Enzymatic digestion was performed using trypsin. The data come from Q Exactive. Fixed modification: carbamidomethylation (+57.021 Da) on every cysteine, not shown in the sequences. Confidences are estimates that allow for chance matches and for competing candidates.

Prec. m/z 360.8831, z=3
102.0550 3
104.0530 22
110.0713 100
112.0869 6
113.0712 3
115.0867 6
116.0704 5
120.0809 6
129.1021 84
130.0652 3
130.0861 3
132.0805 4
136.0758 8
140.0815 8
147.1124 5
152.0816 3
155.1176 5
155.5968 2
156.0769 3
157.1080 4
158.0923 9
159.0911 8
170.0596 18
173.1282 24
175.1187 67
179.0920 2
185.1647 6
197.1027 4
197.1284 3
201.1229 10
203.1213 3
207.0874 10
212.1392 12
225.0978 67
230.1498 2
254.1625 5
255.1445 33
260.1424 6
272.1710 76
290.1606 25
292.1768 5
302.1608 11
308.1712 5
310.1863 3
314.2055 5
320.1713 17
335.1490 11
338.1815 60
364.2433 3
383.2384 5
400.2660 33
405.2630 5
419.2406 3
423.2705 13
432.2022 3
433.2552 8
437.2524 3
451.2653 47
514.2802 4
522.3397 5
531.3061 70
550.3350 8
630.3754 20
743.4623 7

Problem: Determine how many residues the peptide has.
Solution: The peptide has 9 residues.

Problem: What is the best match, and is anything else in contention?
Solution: {"HSIIVMKPR": "99%"}

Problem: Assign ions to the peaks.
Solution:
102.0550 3 none
104.0530 22 immonium M
110.0713 100 immonium H
112.0869 6 immonium R-NH3
113.0712 3 none
115.0867 6 none
116.0704 5 none
120.0809 6 none
129.1021 84 none
130.0652 3 none
130.0861 3 none
132.0805 4 none
136.0758 8 none
140.0815 8 none
147.1124 5 none
152.0816 3 none
155.1176 5 none
155.5968 2 none
156.0769 3 none
157.1080 4 y1-H2O
158.0923 9 y1-NH3
159.0911 8 none
170.0596 18 none
173.1282 24 int SI-CO
175.1187 67 y1
179.0920 2 none
185.1647 6 none
197.1027 4 a2
197.1284 3 none
201.1229 10 int SI
203.1213 3 none
207.0874 10 b2-H2O
212.1392 12 none
225.0978 67 b2
230.1498 2 none
254.1625 5 y2-H2O
255.1445 33 y2-NH3
260.1424 6 int MK
272.1710 76 y2
290.1606 25 none
292.1768 5 none
302.1608 11 none
308.1712 5 none
310.1863 3 a3
314.2055 5 int SII
320.1713 17 b3-H2O
335.1490 11 none
338.1815 60 b3
364.2433 3 none
383.2384 5 y3-NH3
400.2660 33 y3
405.2630 5 none
419.2406 3 none
423.2705 13 a4
432.2022 3 none
433.2552 8 b4-H2O
437.2524 3 none
451.2653 47 b4
514.2802 4 y4-NH3
522.3397 5 a5
531.3061 70 y4
550.3350 8 b5
630.3754 20 y5
743.4623 7 y6

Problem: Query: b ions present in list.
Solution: b2, b3, b4 and b5.